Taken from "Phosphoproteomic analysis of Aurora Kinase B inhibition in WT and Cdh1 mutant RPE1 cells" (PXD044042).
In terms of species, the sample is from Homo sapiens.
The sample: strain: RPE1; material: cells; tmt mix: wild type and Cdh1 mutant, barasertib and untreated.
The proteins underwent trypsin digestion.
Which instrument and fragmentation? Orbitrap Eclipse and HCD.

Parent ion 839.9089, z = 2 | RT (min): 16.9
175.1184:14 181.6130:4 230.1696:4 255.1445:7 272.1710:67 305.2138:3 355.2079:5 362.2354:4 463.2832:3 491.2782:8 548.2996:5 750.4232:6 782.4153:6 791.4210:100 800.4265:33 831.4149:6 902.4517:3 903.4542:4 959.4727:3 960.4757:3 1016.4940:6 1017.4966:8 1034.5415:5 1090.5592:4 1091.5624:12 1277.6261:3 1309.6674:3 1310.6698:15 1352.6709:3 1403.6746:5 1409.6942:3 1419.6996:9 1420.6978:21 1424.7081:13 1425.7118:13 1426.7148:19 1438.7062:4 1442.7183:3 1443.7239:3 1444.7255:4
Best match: (tmtpro)-GEGPGEAGGPLT(ph)PR
Assignment confidence: 99%
Mods: a TMTpro tag on the N-terminus and phosphorylation on T12
Theoretical neutral mass: 1677.8048 Da
Intensity explained: 35%
Bond coverage: 9 of 13
Source protein: ETS domain-containing transcription factor ERF (ERF, P50548)
Position in protein: 515-528
Measured neutral mass: 1677.803 Da
Order taken from the database: P4-E6, P10-T12
Fragment ions: y1+ at 175.12, y2+ at 272.17, b1+ at 362.24, b2+ at 491.28, b3+ at 548.30, b6+ at 831.41, b7+ at 902.45, b8+ at 959.47, b9+ at 1016.49, y2-NH3+ at 255.14, y3-H3PO4+ at 355.21, y8-H3PO4+ at 750.42, y12-H3PO4+ at 1090.56, b12-H3PO4+ at 1309.67, a2+ at 463.28, whole tag at 305.21, b7+ M+1 at 903.45, b8+ M+1 at 960.48